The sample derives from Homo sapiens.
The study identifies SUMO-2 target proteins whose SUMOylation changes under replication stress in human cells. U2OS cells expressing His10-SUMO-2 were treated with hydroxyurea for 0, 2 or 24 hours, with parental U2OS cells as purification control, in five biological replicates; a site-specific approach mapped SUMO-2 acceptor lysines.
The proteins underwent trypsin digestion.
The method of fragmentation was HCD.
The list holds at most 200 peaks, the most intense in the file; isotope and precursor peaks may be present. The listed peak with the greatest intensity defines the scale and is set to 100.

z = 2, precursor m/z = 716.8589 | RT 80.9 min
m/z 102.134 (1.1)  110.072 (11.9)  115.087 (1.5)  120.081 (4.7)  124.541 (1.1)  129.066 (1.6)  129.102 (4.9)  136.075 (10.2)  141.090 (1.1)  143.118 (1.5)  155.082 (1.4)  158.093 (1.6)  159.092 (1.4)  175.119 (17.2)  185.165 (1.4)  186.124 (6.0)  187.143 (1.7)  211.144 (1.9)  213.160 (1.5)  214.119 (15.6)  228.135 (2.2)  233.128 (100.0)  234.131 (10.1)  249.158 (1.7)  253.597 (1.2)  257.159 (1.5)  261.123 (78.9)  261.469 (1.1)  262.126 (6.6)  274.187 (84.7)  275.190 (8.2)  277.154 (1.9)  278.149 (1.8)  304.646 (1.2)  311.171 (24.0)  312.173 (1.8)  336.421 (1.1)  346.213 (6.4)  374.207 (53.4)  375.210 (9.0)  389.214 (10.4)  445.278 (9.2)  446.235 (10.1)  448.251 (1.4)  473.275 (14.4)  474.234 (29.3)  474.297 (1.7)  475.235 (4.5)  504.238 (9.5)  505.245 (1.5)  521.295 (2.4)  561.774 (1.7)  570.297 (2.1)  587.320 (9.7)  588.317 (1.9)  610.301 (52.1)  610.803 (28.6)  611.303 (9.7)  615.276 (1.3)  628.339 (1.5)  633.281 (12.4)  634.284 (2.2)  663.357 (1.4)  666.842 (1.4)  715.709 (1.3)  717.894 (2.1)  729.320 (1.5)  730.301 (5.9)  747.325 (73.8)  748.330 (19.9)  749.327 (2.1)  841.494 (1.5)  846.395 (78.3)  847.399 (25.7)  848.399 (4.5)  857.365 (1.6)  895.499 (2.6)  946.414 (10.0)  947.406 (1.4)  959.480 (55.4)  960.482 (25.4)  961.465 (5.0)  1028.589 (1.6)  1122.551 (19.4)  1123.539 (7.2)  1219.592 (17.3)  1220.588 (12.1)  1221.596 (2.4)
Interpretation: (carb)-GLPYLVNEDDVR, probability 99%
Modified residues: carbamylation on the N-terminus | Theoretical neutral mass: 1431.6994 Da | Precursor error: +2.7 ppm | Matched intensity: 89% | Bond coverage: 11 of 11 | Source protein: RNA-binding protein 12B (RBM12B, Q8IXT5) | Measured neutral mass: 1431.703 Da
Assignments:
175.119 y1
274.187 y2
389.214 y3
504.238 y4
633.281 y5
747.325 y6
846.395 y7
959.480 y8
1122.551 y9
561.774 y9^2
1219.592 y10
610.301 y10^2
666.842 y11^2
214.119 b2
311.171 b3
474.234 b4
587.320 b5
158.093 y1-NH3
257.159 y2-NH3
615.276 y5-H2O
729.320 y6-H2O
730.301 y6-NH3
186.124 a2
185.165 internal-LV-CO
211.144 internal-LP
213.160 internal-LV
233.128 internal-PY-CO
249.158 internal-YL-CO
261.123 internal-PY
277.154 internal-YL
374.207 internal-LPY
473.275 internal-PYLV
136.075 imm Y
234.131 internal-PY-CO M+1
262.126 internal-PY M+1
275.190 y2 M+1
312.173 b3 M+1
375.210 internal-LPY M+1
475.235 b4 M+1
505.245 y4 M+1
610.803 y10^2 M+1
611.303 y10^2 M+2
634.284 y5 M+1
748.330 y6 M+1
749.327 y6 M+2
847.399 y7 M+1
848.399 y7 M+2
960.482 y8 M+1
1220.588 y10 M+1
1221.596 y10 M+2